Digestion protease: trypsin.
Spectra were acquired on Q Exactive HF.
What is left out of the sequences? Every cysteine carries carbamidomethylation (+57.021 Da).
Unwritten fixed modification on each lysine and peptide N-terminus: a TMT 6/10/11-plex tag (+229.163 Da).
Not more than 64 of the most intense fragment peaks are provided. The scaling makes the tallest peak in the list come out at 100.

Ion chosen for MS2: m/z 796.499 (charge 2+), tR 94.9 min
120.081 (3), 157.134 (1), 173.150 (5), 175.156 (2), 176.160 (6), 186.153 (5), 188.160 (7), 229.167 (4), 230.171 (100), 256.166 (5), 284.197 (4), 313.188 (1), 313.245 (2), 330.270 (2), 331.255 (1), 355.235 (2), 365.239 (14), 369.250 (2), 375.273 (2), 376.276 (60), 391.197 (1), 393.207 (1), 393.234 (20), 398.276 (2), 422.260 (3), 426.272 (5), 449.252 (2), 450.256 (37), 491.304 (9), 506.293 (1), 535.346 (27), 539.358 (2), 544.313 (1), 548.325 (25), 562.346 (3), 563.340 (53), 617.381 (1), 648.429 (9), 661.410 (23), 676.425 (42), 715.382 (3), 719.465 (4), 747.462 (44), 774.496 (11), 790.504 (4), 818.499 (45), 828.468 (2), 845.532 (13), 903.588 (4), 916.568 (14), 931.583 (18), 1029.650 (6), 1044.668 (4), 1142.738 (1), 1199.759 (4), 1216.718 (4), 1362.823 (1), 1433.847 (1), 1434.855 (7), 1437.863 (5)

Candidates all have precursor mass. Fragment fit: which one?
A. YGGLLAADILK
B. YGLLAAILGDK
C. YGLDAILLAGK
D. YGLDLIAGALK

Choice B (YGLLAAILGDK). Compare the matched b and y ions: 6 for A, 19 for B, 8 for C and 8 for D.

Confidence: 0.99
Peak annotations: 376.28: y1, 491.30: y2, 548.33: y3, 661.41: y4, 774.50: y5, 845.53: y6, 916.57: y7, 1029.65: y8, 1142.74: y9, 1199.76: y10, 393.23: b1, 450.26: b2, 563.34: b3, 676.43: b4, 747.46: b5, 818.50: b6, 931.58: b7, 1044.67: b8, 1216.72: b10, 365.24: a1, 422.26: a2, 535.35: a3, 648.43: a4, 719.47: a5, 790.50: a6, 903.59: a7, 256.17: internal LAA, 284.20: internal GLL, 355.24: internal GLLA, 369.25: internal LLAA, 230.17: intact tag